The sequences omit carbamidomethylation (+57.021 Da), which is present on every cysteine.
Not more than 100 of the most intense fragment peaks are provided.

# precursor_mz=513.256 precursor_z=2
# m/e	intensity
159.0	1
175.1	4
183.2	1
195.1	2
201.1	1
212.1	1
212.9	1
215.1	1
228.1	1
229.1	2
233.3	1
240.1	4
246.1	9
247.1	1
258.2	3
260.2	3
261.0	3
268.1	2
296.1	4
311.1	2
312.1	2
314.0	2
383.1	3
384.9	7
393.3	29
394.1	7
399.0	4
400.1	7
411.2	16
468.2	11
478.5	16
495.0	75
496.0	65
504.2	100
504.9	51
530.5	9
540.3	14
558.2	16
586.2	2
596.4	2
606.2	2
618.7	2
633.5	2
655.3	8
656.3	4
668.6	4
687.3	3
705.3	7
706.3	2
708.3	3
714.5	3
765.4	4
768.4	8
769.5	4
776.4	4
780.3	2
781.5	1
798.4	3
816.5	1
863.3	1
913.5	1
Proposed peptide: N[Deamidated]VPALHM[Oxidation]GGL
Conf.: 85%
Mods: deamidation on N1 and oxidation on M7 | Intensity explained: 33% | Backbone bonds with an ion: 5 of 9 | Protein match: MAP kinase kinase PBS2 (PBS2, P08018) | Taxon: Saccharomyces cerevisiae | Measured neutral mass: 1024.497 Da | Order not shown by the fragments: N1-P3, G8-L10
Assignments:
246.1	y3+
312.1	b3+
383.1	b4+
393.3	y4+
394.1	y4+ 13C
478.5	b5-H2O+
504.2	precursor-H2O++
530.5	y5+
633.5	b6+
714.5	y7+

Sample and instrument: The sample analysed here came from Saccharomyces cerevisiae. Sample details: material: Snf2-GFP affinity purification; extract: GFP nanobody pull-down, in-gel trypsin digest. Enzyme: trypsin. The mass spectrometer was Orbitrap Fusion. Fragment tolerance: 0.5 m/z.